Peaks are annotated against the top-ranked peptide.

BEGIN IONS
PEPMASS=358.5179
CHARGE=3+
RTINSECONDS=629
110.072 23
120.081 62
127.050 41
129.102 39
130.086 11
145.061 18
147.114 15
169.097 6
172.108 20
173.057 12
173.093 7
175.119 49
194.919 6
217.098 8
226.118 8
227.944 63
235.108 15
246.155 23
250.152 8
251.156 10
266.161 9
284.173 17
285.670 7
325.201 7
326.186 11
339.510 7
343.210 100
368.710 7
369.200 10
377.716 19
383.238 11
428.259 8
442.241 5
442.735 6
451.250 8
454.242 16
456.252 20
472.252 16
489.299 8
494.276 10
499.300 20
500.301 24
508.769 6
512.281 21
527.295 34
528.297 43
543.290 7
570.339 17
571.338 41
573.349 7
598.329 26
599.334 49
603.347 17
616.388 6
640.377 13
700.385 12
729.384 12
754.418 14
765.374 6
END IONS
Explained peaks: y1 +K (147.114) | y2 +H (284.173) | y3 +V (383.238) | y4 +E (512.281) | y5 +K (640.377) | y6 +N (754.418) | y6++ (377.716) | y7++ +F (451.250) | y8++ +D (508.769) | y8+++ (339.510) | b2 +GD (173.057) | y1-H2O (129.102) | y1-NH3 (130.086) | y2-H2O (266.161) | y4-H2O (494.276) | y6-H2O++ (368.710) | y6-NH3++ (369.200) | y7-H2O++ (442.241) | y7-NH3++ (442.735) | a2 (145.061) | immonium H (110.072) | immonium F (120.081)
Possible identities:
#1 GDFNKEVHK - almost certain
Modified residues: none
Bonds covered: 8 of 8
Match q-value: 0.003
Termini: one end was not made by the enzyme

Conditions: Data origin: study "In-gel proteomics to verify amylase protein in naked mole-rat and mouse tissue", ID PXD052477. The study covers Mus musculus and Heterocephalus glaber. The digesting enzyme was trypsin. Fragmentation: HCD; instrument: Orbitrap Exploris 480.